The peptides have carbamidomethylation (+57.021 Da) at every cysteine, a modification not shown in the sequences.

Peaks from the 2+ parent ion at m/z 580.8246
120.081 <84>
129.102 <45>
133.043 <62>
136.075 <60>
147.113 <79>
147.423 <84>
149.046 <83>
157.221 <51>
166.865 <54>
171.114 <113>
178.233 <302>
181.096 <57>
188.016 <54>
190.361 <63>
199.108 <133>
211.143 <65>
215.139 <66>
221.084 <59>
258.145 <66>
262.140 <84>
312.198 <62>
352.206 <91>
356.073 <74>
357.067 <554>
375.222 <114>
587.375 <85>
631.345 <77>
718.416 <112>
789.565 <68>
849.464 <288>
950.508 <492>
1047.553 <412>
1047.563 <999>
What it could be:
1. IPTMMVLLDK - 99%
Modified residues: none; Formula: C52H93N11O14S2; Calculated monoisotopic mass: 1159.6345 Da; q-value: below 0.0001; From protein: Protein TANC2 isoform X1 (LOC113505309, A0A7E5WT23); Residues: 1282-1291; Taxon: Trichoplusia ni
Interpreted peaks: y1 147.113 | y2 262.140 | y3 375.222 | y5 587.375 | y6 718.416 | y7 849.464 | y8 950.508 | y9 1047.553 | b2 211.143 | y1-H2O 129.102

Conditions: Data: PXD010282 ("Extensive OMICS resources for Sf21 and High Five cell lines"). The study's record names Spodoptera frugiperda and Trichoplusia ni. Cleavage enzyme: trypsin. Peaks come from MaxQuant's processed lists, in which most multiply charged fragments are given as 1+.